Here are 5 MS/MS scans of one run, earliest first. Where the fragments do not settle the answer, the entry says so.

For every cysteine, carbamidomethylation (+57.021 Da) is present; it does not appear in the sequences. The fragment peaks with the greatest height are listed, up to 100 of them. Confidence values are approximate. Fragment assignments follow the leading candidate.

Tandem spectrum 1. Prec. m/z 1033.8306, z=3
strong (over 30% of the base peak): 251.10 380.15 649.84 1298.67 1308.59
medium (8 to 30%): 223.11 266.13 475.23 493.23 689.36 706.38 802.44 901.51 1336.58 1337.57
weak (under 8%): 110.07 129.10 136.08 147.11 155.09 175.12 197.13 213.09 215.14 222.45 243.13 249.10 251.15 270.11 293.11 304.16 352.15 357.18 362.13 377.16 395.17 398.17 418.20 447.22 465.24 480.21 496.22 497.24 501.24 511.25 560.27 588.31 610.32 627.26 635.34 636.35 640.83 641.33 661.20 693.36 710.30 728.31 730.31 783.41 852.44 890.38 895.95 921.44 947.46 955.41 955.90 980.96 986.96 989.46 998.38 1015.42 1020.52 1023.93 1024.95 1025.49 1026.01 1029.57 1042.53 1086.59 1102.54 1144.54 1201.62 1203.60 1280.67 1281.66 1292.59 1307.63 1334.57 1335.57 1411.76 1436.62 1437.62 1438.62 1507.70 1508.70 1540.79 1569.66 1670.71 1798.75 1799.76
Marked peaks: 175.12 [y1 +R]; 304.16 [y2 +E]; 418.20 [y3 +N]; 475.23 [y4 +G]; 588.31 [y5 +I]; 689.36 [y6 +T]; 802.44 [y7 +I]; 901.51 [y8 +V]; 1029.57 [y9 +Q]; 1086.59 [y10 +G]; 1201.62 [y11 +D]; 1298.67 [y12 +P]; 649.84 [y12++]; 1411.76 [y13 +L]; 706.38 [y13++]; 1540.79 [y14 +E]; 852.44 [y15++ +Y]; 895.95 [y16++ +S]; 1280.67 [y12-H2O]; 1281.66 [y12-NH3]; 640.83 [y12-H2O++]; 641.33 [y12-NH3++]; 1670.71 [b16-H2O]; 270.11 [PDG internal]; 362.13 [SYE-H2O internal]; 380.15 [SYE internal]; 398.17 [PDGQ internal]; 493.23 [SYEL internal]; 497.24 [PDGQV internal]; 610.32 [PDGQVI internal]; 136.08 [imm(Y)]
Best hit: EMAMAASSSSVEKSYELPDGQVITIGNER (confidence 99%)

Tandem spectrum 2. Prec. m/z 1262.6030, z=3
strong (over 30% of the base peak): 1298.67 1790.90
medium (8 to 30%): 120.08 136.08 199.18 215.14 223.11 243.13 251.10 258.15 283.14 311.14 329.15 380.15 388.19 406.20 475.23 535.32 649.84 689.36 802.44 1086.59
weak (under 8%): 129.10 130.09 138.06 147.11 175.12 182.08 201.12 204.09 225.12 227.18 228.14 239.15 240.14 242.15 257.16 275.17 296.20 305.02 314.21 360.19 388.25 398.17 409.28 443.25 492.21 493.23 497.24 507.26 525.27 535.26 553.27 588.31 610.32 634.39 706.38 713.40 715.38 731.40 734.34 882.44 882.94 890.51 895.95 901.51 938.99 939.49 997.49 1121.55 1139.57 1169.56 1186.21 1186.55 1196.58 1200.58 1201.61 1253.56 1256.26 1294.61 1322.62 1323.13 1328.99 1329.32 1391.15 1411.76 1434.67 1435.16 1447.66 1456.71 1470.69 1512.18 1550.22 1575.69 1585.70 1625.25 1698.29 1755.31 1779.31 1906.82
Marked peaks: 175.12 [y1 +R]; 475.23 [y4 +GNE]; 588.31 [y5 +I]; 689.36 [y6 +T]; 802.44 [y7 +I]; 901.51 [y8 +V]; 1086.59 [y10 +GQ]; 1201.61 [y11 +D]; 1298.67 [y12 +P]; 649.84 [y12++]; 1411.76 [y13 +L]; 706.38 [y13++]; 1790.90 [y16 +SYE]; 895.95 [y16++]; 243.13 [a2]; 201.12 [TV internal]; 215.14 [IT internal]; 223.11 [SY-CO internal]; 228.14 [QV internal]; 240.14 [EK-H2O internal]; 251.10 [SY internal]; 258.15 [EK internal]; 296.20 [VIT-H2O internal]; 314.21 [VIT internal]; 380.15 [SYE internal]; 388.19 [YEL-H2O internal]; 398.17 [PDGQ internal]; 406.20 [YEL internal]; 493.23 [SYEL internal]; 497.24 [PDGQV internal]; 610.32 [PDGQVI internal]; 120.08 [imm(F)]; 136.08 [imm(Y)]
Best hit: (ac)-LDFEQEMATVASSSSLEKSYELPDGQVITIGNER (confidence 90%)

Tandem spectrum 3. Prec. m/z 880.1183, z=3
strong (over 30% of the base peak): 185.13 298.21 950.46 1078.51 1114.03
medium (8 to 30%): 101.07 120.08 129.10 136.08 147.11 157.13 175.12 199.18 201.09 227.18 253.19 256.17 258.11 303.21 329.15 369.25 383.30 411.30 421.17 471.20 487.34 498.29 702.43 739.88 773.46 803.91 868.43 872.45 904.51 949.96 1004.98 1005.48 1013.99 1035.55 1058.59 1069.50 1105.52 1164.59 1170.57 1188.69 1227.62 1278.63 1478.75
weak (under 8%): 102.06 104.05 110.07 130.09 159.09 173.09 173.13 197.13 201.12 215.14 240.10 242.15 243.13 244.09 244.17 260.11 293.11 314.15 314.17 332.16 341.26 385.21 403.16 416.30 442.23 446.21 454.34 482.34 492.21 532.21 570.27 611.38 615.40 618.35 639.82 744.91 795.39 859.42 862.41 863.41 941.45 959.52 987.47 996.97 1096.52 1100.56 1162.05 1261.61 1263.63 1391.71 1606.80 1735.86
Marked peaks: 950.46 [y16++]; 1227.62 [y21++]; 185.13 [b2 +LA]; 298.21 [b3 +I]; 411.30 [b4 +L]; 482.34 [b5 +A]; 611.38 [b6 +E]; 1261.61 [y11-H2O]; 795.39 [y14-H2O++]; 941.45 [y16-H2O++]; 1005.48 [y17-H2O++]; 1105.52 [y19-H2O++]; 1162.05 [y20-H2O++]; 157.13 [a2]; 383.30 [a4]; 454.34 [a5]; 314.17 [LAE internal]; 329.15 [AEQ internal]; 369.25 [AILA internal]; 403.16 [EQY-H2O internal]; 421.17 [EQY internal]; 442.23 [LAEQ internal]; 492.21 [AEQY internal]; 101.07 [imm(Q)]; 102.06 [imm(E)]; 104.05 [imm(M)]; 136.08 [imm(Y)]
Best hit: LAILAEQYEQSINEM(ox)MASQALRL (confidence 25%) / LAILAEQYEQSINEMM(ox)ASQALRL (confidence 20%) / SIPSGVSGGFAGPGVAEDVRGRSPPER (confidence 10%)

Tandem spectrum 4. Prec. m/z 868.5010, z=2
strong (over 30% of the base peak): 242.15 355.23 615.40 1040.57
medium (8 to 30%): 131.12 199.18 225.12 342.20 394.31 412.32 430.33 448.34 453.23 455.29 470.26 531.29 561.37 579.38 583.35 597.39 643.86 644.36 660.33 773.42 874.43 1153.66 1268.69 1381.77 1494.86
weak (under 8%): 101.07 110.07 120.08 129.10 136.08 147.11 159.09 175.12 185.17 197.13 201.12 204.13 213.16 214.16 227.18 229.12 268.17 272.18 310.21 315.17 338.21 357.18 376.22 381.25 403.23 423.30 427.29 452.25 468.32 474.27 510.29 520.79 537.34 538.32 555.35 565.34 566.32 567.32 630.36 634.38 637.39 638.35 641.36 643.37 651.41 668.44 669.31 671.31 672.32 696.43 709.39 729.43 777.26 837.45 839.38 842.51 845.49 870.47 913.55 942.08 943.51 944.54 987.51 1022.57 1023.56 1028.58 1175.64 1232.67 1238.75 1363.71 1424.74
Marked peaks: 147.11 [y1 +K]; 204.13 [y2 +G]; 403.23 [y4 +AQ]; 474.27 [y5 +A]; 531.29 [y6 +G]; 660.33 [y7 +E]; 773.42 [y8 +I]; 1040.57 [y11 +PGI]; 520.79 [y11++]; 1153.66 [y12 +L]; 1268.69 [y13 +D]; 1381.77 [y14 +L]; 1494.86 [y15 +L]; 242.15 [b2 +IQ]; 355.23 [b3 +L]; 468.32 [b4 +L]; 583.35 [b5 +D]; 696.43 [b6 +L]; 129.10 [y1-H2O]; 315.17 [y3-NH3]; 1022.57 [y11-H2O]; 1023.56 [y11-NH3]; 225.12 [b2-NH3]; 338.21 [b3-NH3]; 565.34 [b5-H2O]; 566.32 [b5-NH3]; 214.16 [a2]; 555.35 [a5]; 668.44 [a6]; 199.18 [LL-CO internal]; 201.12 [LD-CO internal]; 227.18 [LL internal]; 229.12 [LD internal]; 268.17 [LPG internal]; 342.20 [LLD internal]; 381.25 [LPGI internal]; 455.29 [LLDL internal]; 470.26 [QLLD internal]; 510.29 [PGIIE internal]; 567.32 [PGIIEG internal]; 101.07 [imm(Q)]
Best hit: IQLLDLPGIIEGAAQGK (confidence 99%)

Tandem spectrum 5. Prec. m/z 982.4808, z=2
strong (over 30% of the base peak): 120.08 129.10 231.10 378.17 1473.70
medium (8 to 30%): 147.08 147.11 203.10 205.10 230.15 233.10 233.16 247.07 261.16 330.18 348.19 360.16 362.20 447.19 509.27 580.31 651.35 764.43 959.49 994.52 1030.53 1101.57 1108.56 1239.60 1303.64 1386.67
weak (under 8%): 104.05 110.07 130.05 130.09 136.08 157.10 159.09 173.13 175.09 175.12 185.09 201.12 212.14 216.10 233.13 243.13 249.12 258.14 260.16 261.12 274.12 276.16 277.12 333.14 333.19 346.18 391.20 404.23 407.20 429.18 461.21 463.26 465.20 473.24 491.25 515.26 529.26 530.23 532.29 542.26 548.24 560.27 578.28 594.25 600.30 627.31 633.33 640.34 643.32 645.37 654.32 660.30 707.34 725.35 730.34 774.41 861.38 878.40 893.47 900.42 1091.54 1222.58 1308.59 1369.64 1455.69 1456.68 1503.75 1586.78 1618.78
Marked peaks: 261.16 [y2 +KN]; 362.20 [y3 +T]; 509.27 [y4 +F]; 580.31 [y5 +A]; 651.35 [y6 +A]; 764.43 [y7 +L]; 893.47 [y8 +E]; 994.52 [y9 +T]; 1108.56 [y10 +N]; 1239.60 [y11 +M]; 1386.67 [y12 +F]; 1473.70 [y13 +S]; 1586.78 [y14 +L]; 231.10 [b2 +TE]; 378.17 [b3 +F]; 491.25 [b4 +L]; 578.28 [b5 +S]; 725.35 [b6 +F]; 1455.69 [b13]; 1091.54 [y10-NH3]; 1222.58 [y11-NH3]; 1369.64 [y12-NH3]; 1456.68 [y13-NH3]; 360.16 [b3-H2O]; 473.24 [b4-H2O]; 560.27 [b5-H2O]; 707.34 [b6-H2O]; 203.10 [a2]; 463.26 [a4]; 173.13 [LS-CO internal]; 201.12 [LS internal]; 212.14 [TK-H2O internal]; 216.10 [NT internal]; 230.15 [TK internal]; 243.13 [EL internal]; 249.12 [FT internal]; 277.12 [EF internal]; 330.18 [FLS-H2O internal]; 348.19 [FLS internal]; 391.20 [AAFT internal]; 104.05 [imm(M)]; 120.08 [imm(F)]
Best hit: TEFLSFMNTELAAFTKN (confidence 99%)

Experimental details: Species sampled: Homo sapiens. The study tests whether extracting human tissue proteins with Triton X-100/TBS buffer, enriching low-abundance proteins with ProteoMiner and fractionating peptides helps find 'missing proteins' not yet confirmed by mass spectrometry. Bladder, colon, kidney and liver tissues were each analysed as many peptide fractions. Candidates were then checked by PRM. The sample: material: bladder tissue; method: LC-MS/MS, Q Exactive HF. MS2 fragmentation method: HCD.